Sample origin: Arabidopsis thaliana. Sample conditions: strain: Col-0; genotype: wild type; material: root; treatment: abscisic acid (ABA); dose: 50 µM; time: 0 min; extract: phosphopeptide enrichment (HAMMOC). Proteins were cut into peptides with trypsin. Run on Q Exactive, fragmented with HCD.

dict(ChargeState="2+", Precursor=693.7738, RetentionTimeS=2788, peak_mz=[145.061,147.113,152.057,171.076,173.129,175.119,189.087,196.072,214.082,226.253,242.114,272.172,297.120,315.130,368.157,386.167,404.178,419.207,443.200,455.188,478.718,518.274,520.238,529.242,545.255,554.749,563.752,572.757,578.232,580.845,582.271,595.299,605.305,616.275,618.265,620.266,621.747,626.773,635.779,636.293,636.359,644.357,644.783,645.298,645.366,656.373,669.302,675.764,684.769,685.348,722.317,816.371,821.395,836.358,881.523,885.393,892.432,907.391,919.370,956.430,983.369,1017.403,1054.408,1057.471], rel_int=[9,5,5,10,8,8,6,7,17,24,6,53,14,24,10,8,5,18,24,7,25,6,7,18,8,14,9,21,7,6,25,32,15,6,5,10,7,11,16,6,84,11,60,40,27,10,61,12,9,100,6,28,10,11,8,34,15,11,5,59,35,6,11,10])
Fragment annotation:
- 175.119: y(1) +R
- 272.172: y(2) +P
- 419.207: y(3) +M[Oxidation]
- 582.271: y(4) +Y
- 669.302: y(5) +S
- 816.371: y(6) +F
- 983.369: y(7) +S[Phospho]
- 1054.408: y(8) +A
- 578.232: y(9) 2+ +T
- 621.747: y(10) 2+ +S
- 145.061: b(2) +GS
- 404.178: b(5) +STA
- 518.274: y(4)-CH4SO
- 605.305: y(5)-CH4SO
- 885.393: y(7)-H3PO4
- 919.370: y(7)-CH4SO
- 443.200: y(7)-H3PO4 2+
- 956.430: y(8)-H3PO4
- 478.718: y(8)-H3PO4 2+
- 1057.471: y(9)-H3PO4
- 529.242: y(9)-H3PO4 2+
- 572.757: y(10)-H3PO4 2+
- 616.275: y(11)-H3PO4 2+
- 214.082: b(3)-H2O
- 315.130: b(4)-H2O
- 386.167: b(5)-H2O
- 620.266: b(7)-H3PO4
- 1017.403: b(10)-H3PO4
- 644.783: prec-H3PO4 2+
- 684.769: prec-H2O 2+
- 171.076: internal-ST-H2O
- 189.087: internal-ST
Suggested sequence: GSSTAS[Phospho]FSYM[Oxidation]PR
Assignment confidence: firm
Other possibilities: n/a
Elemental formula: C55H84N15O23PS
Calculated monoisotopic mass: 1385.5323 Da
Mass error: +0.6 ppm
Matched intensity: 54%